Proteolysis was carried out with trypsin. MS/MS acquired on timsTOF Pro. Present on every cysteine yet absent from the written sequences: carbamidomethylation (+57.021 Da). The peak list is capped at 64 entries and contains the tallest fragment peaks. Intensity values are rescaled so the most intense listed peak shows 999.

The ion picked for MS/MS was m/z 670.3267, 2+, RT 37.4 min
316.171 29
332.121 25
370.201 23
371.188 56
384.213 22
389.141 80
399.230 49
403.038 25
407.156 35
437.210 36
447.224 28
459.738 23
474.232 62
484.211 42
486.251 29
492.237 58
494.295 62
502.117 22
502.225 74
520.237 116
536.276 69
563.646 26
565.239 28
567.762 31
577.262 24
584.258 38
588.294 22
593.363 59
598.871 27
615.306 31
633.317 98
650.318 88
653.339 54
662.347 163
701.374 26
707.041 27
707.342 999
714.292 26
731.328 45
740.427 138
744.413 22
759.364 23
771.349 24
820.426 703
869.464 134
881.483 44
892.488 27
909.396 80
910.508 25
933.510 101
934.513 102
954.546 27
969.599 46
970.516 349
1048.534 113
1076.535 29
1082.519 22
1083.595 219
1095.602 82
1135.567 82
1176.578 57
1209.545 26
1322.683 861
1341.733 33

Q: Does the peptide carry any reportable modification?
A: No modification to report.

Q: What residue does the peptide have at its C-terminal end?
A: R (arginine).

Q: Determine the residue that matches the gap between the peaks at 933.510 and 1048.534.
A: Observed difference: 115.024. Matching residue: aspartate (D). Residue mass: 115.027.

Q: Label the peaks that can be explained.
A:
437.210	y3 +DFR
536.276	y4 +V
650.318	y5 +N
707.342	y6 +G
820.426	y7 +L
933.510	y8 +L
1048.534	y9 +D
1135.567	y10 +S
407.156	b4
520.237	b5 +L
633.317	b6 +L
389.141	b4-H2O
502.225	b5-H2O
615.306	b6-H2O
934.513	y8+i

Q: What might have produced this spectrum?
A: GFSDLLGNVDFR
Assignment confidence: 99%
Lower-ranked matches: none found

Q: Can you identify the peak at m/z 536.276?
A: The ion observed at m/z 536.276 is y4. It represents the last 4 residues (VDFR), charge 1+.